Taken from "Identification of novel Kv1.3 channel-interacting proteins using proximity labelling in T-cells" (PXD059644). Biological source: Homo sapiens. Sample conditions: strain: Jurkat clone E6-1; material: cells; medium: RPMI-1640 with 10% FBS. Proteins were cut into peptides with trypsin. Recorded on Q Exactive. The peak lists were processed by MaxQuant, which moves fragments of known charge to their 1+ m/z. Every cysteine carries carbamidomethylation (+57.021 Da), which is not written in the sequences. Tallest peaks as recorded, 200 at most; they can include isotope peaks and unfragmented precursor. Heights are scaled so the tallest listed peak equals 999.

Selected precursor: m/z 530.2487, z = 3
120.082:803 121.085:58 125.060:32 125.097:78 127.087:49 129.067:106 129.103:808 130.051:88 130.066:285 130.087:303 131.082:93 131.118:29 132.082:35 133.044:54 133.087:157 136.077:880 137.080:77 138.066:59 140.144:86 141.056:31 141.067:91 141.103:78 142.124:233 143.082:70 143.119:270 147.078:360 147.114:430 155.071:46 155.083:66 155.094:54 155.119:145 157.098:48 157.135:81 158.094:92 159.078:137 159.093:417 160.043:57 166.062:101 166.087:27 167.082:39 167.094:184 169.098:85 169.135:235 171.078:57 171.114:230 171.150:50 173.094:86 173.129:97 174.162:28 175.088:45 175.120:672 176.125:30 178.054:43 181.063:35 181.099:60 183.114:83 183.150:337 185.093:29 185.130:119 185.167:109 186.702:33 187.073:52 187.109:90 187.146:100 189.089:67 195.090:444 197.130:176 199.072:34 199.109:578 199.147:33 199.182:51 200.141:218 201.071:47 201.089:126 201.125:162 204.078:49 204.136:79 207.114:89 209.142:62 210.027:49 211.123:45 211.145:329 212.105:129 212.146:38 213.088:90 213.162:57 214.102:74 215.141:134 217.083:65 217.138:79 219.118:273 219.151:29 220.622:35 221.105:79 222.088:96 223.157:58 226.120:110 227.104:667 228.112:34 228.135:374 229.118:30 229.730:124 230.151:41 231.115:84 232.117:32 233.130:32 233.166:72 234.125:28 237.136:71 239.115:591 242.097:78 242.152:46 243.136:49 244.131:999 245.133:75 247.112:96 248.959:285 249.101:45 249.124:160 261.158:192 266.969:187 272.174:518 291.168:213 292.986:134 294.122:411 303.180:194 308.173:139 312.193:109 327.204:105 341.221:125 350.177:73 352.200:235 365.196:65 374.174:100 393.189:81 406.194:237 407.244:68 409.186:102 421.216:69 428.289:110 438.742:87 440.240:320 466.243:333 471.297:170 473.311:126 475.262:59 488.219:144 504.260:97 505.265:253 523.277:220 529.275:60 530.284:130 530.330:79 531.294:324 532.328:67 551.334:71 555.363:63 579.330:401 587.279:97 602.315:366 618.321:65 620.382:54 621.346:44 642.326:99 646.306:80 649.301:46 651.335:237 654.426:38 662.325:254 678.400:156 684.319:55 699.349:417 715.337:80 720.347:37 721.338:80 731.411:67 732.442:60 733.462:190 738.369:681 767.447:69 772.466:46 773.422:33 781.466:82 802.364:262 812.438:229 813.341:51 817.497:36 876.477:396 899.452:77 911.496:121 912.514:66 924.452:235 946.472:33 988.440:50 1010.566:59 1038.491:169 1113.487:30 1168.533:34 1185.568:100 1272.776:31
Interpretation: IPEFNWSQM(+15.99)HQR (confidence 99%)
Modifications: oxidation on M9 | Mass error: -0.6 ppm | Share of listed intensity explained: 19% | Backbone bonds with an ion: 8 of 11 | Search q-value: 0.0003 | From protein: Lipopolysaccharide-responsive and beige-like anchor protein (LRBA, P50851) | Location: 1306-1317 | Protein's organism: Homo sapiens | Observed mass: 1587.724 Da
Labelled peaks:
- 120.08: F immonium
- 121.09: F immonium iso1
- 158.09: y1-NH3
- 159.09: W immonium
- 175.12: y1
- 176.13: y1 iso1
- 183.15: a2
- 211.15: b2
- 212.15: b2 iso1
- 220.62: y3++
- 303.18: y2
- 312.19: a3
- 440.24: y3
- 523.28: y4-CH4SO
- 587.28: y4
- 651.34: y5-CH4SO
- 715.34: y5
- 738.37: y6-CH4SO
- 802.36: y6
- 924.45: y7-CH4SO
- 988.44: y7
- 1038.49: y8-CH4SO
- 1185.57: y9-CH4SO